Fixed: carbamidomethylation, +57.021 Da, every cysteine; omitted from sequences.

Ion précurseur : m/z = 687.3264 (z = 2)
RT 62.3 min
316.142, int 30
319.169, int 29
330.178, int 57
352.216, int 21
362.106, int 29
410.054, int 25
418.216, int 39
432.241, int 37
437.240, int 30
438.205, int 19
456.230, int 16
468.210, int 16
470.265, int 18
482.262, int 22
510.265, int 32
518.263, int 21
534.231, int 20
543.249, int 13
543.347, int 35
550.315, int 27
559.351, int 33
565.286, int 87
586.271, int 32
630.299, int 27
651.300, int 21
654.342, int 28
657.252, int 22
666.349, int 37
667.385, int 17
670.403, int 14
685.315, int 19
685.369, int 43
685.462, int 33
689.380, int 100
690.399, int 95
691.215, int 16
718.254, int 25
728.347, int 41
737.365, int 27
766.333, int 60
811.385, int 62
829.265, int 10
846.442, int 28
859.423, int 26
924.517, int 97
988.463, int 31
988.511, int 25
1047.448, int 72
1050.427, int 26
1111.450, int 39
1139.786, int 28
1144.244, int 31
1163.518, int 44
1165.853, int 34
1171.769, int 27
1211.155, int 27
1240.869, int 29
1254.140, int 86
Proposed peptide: QAWLM(ox)YFWGR (90%)
Error: -0.3 ppm
Bond coverage: 4 of 9
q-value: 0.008
Measured neutral mass: 1372.638 Da
Order not fixed by the main ion series: Q1-W3, L4-M5, W8-R10
Peak identities:
316.142, int 30 ?
319.169, int 29 ?
330.178, int 57 ?
352.216, int 21 ?
362.106, int 29 ?
410.054, int 25 ?
418.216, int 39 y3
432.241, int 37 ?
437.240, int 30 ?
438.205, int 19 ?
456.230, int 16 ?
468.210, int 16 ?
470.265, int 18 ?
482.262, int 22 ?
510.265, int 32 ?
518.263, int 21 ?
534.231, int 20 ?
543.249, int 13 ?
543.347, int 35 ?
550.315, int 27 ?
559.351, int 33 ?
565.286, int 87 y4
586.271, int 32 ?
630.299, int 27 ?
651.300, int 21 ?
654.342, int 28 ?
657.252, int 22 ?
666.349, int 37 ?
667.385, int 17 ?
670.403, int 14 ?
685.315, int 19 ?
685.369, int 43 ?
685.462, int 33 ?
689.380, int 100 ?
690.399, int 95 ?
691.215, int 16 ?
718.254, int 25 ?
728.347, int 41 y5
737.365, int 27 ?
766.333, int 60 ?
811.385, int 62 y6-CH4SO
829.265, int 10 ?
846.442, int 28 ?
859.423, int 26 ?
924.517, int 97 ?
988.463, int 31 y7
988.511, int 25 ?
1047.448, int 72 ?
1050.427, int 26 ?
1111.450, int 39 ?
1139.786, int 28 ?
1144.244, int 31 ?
1163.518, int 44 ?
1165.853, int 34 ?
1171.769, int 27 ?
1211.155, int 27 ?
1240.869, int 29 ?
1254.140, int 86 ?

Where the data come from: organism=Arabidopsis thaliana. Conditions of this sample: extract: IgG bead affinity purification, in-gel tryptic digest. The peptides result from digestion with trypsin. Instrument = maXis.